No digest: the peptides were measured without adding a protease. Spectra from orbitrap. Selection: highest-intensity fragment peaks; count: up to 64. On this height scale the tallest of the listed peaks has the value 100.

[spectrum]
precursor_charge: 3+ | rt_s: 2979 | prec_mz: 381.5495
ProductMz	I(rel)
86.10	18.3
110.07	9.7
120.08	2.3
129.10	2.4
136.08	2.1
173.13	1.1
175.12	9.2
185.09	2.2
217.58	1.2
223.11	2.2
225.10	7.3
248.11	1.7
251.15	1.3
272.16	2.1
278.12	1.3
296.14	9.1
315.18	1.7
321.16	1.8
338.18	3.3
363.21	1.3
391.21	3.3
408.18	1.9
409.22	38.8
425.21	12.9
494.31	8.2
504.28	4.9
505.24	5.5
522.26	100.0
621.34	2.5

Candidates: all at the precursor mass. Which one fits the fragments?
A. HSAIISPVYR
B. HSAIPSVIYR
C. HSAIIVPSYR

Answer C: HSAIIVPSYR. Totals of matched b and y ions: 6 for A, 5 for B and 8 for C.

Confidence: 0.99
Peak labels: {"y1": 175.12, "y2": 338.18, "y3": 425.21, "y4": 522.26, "y5": 621.34, "b2": 225.10, "b3": 296.14, "b4": 409.22, "y2-17": 321.16, "y3-17": 408.18, "y4-17": 505.24, "b3-18": 278.12, "b4-18": 391.21, "int PS": 185.09, "int SAI": 272.16, "immonium L/I": 86.10, "immonium H": 110.07, "immonium Y": 136.08}